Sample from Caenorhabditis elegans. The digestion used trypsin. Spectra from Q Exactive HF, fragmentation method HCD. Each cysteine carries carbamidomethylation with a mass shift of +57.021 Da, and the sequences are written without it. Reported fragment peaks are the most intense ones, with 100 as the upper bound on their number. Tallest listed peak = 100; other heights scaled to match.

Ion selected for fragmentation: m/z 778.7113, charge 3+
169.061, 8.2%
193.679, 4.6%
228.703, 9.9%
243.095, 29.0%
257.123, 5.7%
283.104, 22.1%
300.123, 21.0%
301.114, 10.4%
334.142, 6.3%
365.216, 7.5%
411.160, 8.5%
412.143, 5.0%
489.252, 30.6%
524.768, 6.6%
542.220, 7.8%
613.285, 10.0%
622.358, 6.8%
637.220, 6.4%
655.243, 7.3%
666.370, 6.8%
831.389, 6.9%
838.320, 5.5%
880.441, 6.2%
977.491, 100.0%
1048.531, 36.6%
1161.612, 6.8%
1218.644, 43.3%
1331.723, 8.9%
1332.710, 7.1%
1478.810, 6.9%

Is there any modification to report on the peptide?
Affirmative: acetylation on the N-terminus.

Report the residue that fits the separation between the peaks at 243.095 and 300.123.
The interval measures 57.028 and matches glycine (G), residue mass 57.021.

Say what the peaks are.
243.095 (b2+) | 257.123 (internal-QQ) | 283.104 (internal-EGN-H2O) | 300.123 (b3+) | 301.114 (internal-EGN) | 334.142 (internal-DAF) | 365.216 (y3+) | 489.252 (y8++) | 524.768 (y9++) | 542.220 (b5+) | 613.285 (internal-PEEEK) | 622.358 (y5+) | 666.370 (y12++) | 838.320 (b8-H2O+) | 880.441 (y7+) | 977.491 (y8+) | 1048.531 (y9+) | 1161.612 (y10+) | 1218.644 (y11+) | 1331.723 (y12+) | 1478.810 (y13+)

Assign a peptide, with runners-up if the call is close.
(ac)-AEGNQQDAFLGLAPEEEKFAK (secure)

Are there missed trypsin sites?
The missed-cleavage count is 1, with no cut after K18.

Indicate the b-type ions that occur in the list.
b2, b3 and b5.

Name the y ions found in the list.
y3, y5, y7, y8, y9, y10, y11, y12 and y13.

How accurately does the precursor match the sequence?
The deviation from the calculated m/z of 778.7131 is -2.3 ppm.